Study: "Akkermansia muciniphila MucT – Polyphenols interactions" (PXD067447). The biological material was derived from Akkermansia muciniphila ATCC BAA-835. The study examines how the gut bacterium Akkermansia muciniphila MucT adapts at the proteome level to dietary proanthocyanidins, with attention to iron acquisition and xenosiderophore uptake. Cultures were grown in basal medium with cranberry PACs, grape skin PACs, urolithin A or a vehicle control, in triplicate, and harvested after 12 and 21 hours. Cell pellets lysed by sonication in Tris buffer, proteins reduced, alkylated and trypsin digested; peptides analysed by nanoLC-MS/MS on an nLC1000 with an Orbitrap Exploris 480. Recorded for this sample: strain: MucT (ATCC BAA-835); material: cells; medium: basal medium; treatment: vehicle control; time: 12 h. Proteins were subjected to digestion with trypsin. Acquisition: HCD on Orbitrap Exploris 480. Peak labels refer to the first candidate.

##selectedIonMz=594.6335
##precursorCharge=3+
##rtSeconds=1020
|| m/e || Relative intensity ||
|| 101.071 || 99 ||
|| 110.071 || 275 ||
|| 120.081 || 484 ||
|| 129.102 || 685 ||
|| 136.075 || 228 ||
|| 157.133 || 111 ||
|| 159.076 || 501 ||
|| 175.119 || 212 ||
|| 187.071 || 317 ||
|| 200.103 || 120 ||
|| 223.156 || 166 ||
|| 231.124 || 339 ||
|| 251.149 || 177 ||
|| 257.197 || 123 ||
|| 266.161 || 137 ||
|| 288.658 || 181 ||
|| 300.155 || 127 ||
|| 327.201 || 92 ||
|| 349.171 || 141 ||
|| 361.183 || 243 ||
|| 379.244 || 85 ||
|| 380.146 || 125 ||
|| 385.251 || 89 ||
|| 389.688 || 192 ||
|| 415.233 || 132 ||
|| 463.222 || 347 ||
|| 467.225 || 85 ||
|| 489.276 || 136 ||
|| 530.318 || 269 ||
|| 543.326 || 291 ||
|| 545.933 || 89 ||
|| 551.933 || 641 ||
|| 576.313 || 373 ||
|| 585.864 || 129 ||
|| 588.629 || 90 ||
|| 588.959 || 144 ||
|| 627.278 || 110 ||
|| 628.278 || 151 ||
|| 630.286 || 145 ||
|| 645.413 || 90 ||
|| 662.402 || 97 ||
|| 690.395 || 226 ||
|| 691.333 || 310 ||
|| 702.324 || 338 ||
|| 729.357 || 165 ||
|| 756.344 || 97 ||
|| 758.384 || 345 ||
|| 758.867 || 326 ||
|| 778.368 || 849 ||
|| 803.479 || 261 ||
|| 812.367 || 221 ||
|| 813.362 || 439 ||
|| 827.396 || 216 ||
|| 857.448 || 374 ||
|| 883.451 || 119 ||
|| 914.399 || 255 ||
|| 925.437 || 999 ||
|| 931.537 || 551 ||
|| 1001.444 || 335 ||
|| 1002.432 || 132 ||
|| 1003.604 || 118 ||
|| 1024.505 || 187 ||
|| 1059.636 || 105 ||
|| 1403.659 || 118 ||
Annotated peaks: [(175.119, "y1 +R"), (361.183, "y3 +GE"), (489.276, "y4 +K"), (576.313, "y5 +S"), (288.658, "y5++"), (691.333, "y6 +D"), (778.368, "y7 +S"), (389.688, "y7++"), (925.437, "y8 +F"), (463.222, "y8++"), (1024.505, "y9 +V"), (702.324, "y12++ +TDY"), (758.867, "y13++ +I"), (827.396, "y14++ +H"), (551.933, "y14+++"), (266.161, "b2 +KH"), (379.244, "b3 +I"), (758.384, "b6 +TDY"), (857.448, "b7 +V"), (588.629, "parent-H2O+++"), (588.959, "parent-NH3+++"), (159.076, "internal GE-CO"), (187.071, "internal GE"), (223.156, "internal HI-CO"), (251.149, "internal HI"), (380.146, "internal TDY"), (467.225, "internal HITD"), (110.071, "imm. H"), (120.081, "imm. F"), (136.075, "imm. Y")]
Rank 1: KHITDYVFSDSKGER (99%)
Formula: C78H120N22O26
Monoisotopic mass: 1780.8744 Da
Precursor error: +2.4 ppm
Explained intensity: 58%
Bonds covered: 11 of 14
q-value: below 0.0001
Protein match: Type III restriction protein res subunit (Amuc_1522, B2ULF6)
Residues: 891-905
Measured neutral mass: 1780.879 Da
Residues the ladder does not order: T4-Y6, G13-E14
Probable co-eluting peptide: KKQLFPAISR, charge 2, m/z 594.37; its peaks: b2 257.197, y5 543.326, y6 690.395, y7 803.479, y8 931.537, y9 1059.636